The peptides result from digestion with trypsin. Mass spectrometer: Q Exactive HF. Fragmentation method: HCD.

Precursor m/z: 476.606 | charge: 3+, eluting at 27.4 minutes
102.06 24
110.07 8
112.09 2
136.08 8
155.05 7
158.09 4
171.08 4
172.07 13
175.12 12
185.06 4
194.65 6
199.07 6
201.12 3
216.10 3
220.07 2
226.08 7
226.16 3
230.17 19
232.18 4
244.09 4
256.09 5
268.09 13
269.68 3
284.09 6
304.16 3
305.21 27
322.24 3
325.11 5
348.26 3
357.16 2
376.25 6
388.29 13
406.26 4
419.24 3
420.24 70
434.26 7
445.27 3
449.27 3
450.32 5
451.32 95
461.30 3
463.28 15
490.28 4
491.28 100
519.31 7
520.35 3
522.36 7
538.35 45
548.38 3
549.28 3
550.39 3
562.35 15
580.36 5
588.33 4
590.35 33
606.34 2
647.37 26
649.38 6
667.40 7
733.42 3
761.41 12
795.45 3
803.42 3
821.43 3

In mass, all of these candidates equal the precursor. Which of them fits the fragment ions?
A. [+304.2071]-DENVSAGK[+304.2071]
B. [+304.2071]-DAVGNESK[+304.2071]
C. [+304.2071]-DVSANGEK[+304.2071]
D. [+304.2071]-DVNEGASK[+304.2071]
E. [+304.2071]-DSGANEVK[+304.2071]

B: [+304.2071]-DAVGNESK[+304.2071]. Compare the matched b and y ions: 4 for A, 10 for B, 6 for C, 7 for D and 4 for E.

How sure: 99%
Labelled peaks:
| m/z | ion |
|---|---|
| 491.28 | b2 |
| 451.32 | y1 |
| 420.24 | b1 |
| 538.35 | y2 |
| 590.35 | b3 |
| 305.21 | intact tag |
| 647.37 | b4 |
| 102.06 | immonium E |
| 562.35 | a3 |
| 463.28 | a2 |
| 172.07 | int. GN |
| 761.41 | b5 |
| 226.08 | int. NE-H2O |
| 667.40 | y3 |
| 649.38 | y3-H2O |
| 244.09 | int. NE |
| 216.10 | int. NE-CO |
| 226.16 | y1^2 |
| 733.42 | a5 |
| 269.68 | y2^2 |
| 821.43 | y5-NH3 |